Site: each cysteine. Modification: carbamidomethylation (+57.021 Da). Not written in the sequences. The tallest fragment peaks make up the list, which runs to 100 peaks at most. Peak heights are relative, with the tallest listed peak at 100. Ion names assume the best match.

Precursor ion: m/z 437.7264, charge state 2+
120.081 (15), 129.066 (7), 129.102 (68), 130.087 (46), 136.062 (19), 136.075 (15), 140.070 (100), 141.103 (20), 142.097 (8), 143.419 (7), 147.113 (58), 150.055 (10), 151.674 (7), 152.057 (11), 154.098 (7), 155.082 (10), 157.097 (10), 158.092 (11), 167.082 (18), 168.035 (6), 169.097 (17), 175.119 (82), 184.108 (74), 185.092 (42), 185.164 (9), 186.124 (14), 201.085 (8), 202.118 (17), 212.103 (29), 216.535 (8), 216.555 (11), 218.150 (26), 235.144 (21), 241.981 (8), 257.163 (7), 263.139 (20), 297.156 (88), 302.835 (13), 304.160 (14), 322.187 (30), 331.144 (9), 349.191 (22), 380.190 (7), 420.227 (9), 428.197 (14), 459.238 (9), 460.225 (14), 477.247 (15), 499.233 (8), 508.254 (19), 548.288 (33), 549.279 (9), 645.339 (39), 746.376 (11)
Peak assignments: y1 = 147.113; y2 = 218.150; y3 = 349.191; y4 = 477.247; y5 = 548.288; y6 = 645.339; y1-18 = 129.102; y1-17 = 130.087; y4-18 = 459.238; y4-17 = 460.225; b2-18 = 212.103; b4-18 = 380.190; b5-18 = 508.254; a2 = 202.118; int(PAQ) = 297.156; int(AQM) = 331.144; int(PAQM) = 428.197; int(PAQMA) = 499.233
Likeliest peptide: QTPAQMAK - 0.99
Modifications: none | Theoretical neutral mass: 873.4378 Da | Mass error: +0.5 ppm | Intensity explained: 43% | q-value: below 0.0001 | Source protein: Succinate dehydrogenase iron-sulfur subunit (frdB, B4EWY6) | Position in protein: 132-139 | Species: Proteus mirabilis | Order not shown by the fragments: Q1-T2

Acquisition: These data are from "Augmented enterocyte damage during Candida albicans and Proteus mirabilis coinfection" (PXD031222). Species in the dataset: Candida albicans and Proteus mirabilis HI4320. The sample: strain: HI4320; medium: KBM cell culture medium; treatment: none (unconditioned medium); time: 5 h. Peptides were produced with trypsin as the protease. Spectra from Q Exactive HF.